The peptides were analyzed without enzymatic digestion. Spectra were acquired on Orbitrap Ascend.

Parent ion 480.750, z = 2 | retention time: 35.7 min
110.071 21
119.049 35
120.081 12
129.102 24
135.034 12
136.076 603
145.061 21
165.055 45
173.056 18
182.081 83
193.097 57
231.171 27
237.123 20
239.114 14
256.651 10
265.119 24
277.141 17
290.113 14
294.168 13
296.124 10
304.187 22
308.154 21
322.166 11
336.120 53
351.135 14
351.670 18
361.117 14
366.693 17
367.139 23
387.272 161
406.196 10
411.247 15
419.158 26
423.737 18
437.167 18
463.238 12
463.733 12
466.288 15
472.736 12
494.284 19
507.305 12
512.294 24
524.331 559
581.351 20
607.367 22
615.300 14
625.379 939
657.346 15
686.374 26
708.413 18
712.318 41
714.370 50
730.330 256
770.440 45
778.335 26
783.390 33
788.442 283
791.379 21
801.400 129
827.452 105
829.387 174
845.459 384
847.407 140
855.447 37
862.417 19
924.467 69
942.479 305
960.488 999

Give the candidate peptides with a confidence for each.
DGYTHRVL
Probability correct: 99%

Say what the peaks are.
[(231.171, "y2"), (387.272, "y3"), (524.331, "y4"), (625.379, "y5"), (788.442, "y6"), (845.459, "y7"), (173.056, "b2"), (336.120, "b3"), (437.167, "b4"), (730.330, "b6"), (507.305, "y4-NH3"), (607.367, "y5-H2O"), (304.187, "y5-H2O++"), (827.452, "y7-H2O"), (419.158, "b4-H2O"), (712.318, "b6-H2O"), (406.196, "b7-H2O++"), (145.061, "a2"), (960.488, "p"), (237.123, "int YT-CO"), (239.114, "int TH"), (265.119, "int YT"), (294.168, "int HR"), (494.284, "int THRV"), (110.071, "Imm-H"), (136.076, "Imm-Y")]